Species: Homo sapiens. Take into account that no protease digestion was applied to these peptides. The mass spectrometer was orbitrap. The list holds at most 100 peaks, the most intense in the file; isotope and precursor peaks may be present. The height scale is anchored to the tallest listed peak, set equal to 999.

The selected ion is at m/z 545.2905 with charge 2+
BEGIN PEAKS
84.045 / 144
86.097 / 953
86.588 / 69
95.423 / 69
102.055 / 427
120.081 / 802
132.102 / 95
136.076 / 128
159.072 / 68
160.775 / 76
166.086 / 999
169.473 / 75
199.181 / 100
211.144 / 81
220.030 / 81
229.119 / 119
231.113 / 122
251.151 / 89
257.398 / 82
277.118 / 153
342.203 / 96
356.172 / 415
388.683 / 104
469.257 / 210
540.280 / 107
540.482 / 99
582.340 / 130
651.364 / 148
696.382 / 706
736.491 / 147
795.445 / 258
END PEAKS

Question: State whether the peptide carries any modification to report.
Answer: No, nothing to report.

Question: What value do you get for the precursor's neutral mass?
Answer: That works out to 1088.566 Da: (m/z − 1.00728) × 2.

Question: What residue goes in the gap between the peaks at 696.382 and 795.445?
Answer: The residue mass of valine (V) is 99.068, which matches the gap of 99.063.

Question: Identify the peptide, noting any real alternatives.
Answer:
#1 FAHLINVEF	high, 99%

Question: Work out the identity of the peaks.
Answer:
y1 +F	166.09
b3 +FAH	356.17
b4 +L	469.26
b5 +I	582.34
b6 +N	696.38
b7 +V	795.45
y2-H2O	277.12
int. VE	229.12
int. HL	251.15
imm E-H2O	84.05
imm L/I	86.10
imm E	102.06
imm F	120.08

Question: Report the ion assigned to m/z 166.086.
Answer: At m/z 166.086 the ion is y1, which denotes the last residue (F), charge 1+.

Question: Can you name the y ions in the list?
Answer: y1.

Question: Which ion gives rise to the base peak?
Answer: m/z 166.086 is labelled y1, which refers to the last residue (F), charge 1+.

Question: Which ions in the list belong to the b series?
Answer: b3, b4, b5, b6 and b7.